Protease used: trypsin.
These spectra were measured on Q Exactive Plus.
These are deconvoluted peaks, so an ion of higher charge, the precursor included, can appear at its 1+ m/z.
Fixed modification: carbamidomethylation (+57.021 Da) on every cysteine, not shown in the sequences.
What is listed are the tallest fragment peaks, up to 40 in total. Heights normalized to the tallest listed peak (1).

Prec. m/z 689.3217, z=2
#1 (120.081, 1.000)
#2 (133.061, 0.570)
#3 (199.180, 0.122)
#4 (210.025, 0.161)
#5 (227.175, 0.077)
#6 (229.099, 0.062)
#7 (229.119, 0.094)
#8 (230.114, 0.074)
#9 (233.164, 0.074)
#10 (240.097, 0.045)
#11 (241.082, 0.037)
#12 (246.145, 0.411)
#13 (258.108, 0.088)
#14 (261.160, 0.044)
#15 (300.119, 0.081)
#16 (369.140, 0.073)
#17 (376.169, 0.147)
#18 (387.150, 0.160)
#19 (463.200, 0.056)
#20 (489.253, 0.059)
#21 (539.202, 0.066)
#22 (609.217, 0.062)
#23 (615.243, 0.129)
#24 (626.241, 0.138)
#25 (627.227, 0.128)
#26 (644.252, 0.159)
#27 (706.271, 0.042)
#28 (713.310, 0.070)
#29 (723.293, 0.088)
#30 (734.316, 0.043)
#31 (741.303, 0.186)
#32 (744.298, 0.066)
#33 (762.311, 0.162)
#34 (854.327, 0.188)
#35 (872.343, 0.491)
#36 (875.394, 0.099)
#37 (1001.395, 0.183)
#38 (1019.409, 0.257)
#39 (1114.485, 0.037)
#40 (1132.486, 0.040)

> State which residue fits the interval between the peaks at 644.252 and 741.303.
That is a gap of 97.051, so it matches proline (P) (residue mass 97.053).

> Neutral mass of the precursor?
1376.629 Da = 2 × (m/z − 1.00728).

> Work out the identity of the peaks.
133.061 is y1 | 246.145 is y2 | 258.108 is b2 | 644.252 is b6 | 741.303 is b7 | 872.343 is b8 | 1019.409 is b9 | 1132.486 is b10 | 229.119 is y2-NH3 | 240.097 is b2-H2O | 241.082 is b2-NH3 | 626.241 is b6-H2O | 627.227 is b6-NH3 | 723.293 is b7-H2O | 854.327 is b8-H2O | 1001.395 is b9-H2O | 1114.485 is b10-H2O | 230.114 is a2 | 713.310 is a7 | 199.180 is internal II-CO | 227.175 is internal II | 229.099 is internal PM | 233.164 is internal FI-CO | 261.160 is internal FI | 300.119 is internal PSD | 376.169 is internal PMF | 387.150 is internal PSDS | 463.200 is internal SPMF | 489.253 is internal PMFI | 615.243 is internal PSDSPM | 120.081 is immonium F

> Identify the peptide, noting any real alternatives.
QEPSDSPMFIIN (confident, 99%)

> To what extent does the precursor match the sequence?
The calculated value is m/z 689.3214, and the resulting error is +0.5 ppm.